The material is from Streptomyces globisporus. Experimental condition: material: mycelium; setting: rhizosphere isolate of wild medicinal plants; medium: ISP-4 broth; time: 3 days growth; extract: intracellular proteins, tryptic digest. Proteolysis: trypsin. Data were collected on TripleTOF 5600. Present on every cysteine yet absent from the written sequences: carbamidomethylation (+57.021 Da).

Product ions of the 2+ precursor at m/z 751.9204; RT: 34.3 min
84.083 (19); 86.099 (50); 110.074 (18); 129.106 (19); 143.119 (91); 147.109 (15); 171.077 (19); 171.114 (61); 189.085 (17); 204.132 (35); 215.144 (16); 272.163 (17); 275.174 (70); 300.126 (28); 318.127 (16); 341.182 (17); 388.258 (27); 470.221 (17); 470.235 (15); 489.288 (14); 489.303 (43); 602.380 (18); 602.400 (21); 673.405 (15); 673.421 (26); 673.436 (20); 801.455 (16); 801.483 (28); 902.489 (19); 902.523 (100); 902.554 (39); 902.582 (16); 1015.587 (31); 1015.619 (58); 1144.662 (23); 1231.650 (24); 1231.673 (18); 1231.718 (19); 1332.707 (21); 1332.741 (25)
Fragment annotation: 204.132 (y2 +GK), 275.174 (y3 +A), 388.258 (y4 +I), 489.303 (y5 +T), 602.380 (y6 +L), 673.421 (y7 +A), 801.483 (y8 +Q), 902.523 (y9 +T), 1015.619 (y10 +L), 1144.662 (y11 +E), 1231.673 (y12 +S), 1332.741 (y13 +T), 171.114 (b2 +AV), 272.163 (b3 +T), 341.182 (b4-H2O), 470.221 (b5-H2O), 143.119 (a2), 86.099 (imm L/I)
ID: AVTSELTQALTIAGK [confident, 99%]
Matched intensity: 62%
Cleavages seen: 12 of 14
Protein's organism: Streptomyces globisporus
Neutral mass: 1501.826 Da
Order not fixed by the main ion series: A1-V2, G14-K15